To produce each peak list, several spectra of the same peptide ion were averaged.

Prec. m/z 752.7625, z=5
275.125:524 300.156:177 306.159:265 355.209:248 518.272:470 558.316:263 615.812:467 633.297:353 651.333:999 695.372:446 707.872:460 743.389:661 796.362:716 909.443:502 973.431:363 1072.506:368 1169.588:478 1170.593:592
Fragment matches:
355.21: y3 +HAK
518.27: y4 +Y
633.30: y5 +D
796.36: y6 +Y
909.44: y7 +L
1072.51: y8 +Y
973.43: y16++
275.13: b2 +HH
558.32: b5 +VAI
695.37: b6 +H
615.81: b10++
651.33: b11++ +A
707.87: b12++ +L
743.39: b13++ +A
300.16: int(ALD)
Best candidate: HHVAIHPFYQALALDTPAIC[Carbamidomethyl]C[Carbamidomethyl]NGTYLYDYHAK
Probability: 90%
Molecular formula: C172H247N45O47S2; Monoisotopic mass: 3758.7762 Da; Explained intensity: 84%; Bonds covered: 14 of 31; Organism: Escherichia coli; Order not fixed by the main ion series: V3-I5, P7-Q10, L14-T16, P17-T24, H30-K32

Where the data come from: This one is from Escherichia coli. Ion dissociation was performed by HCD.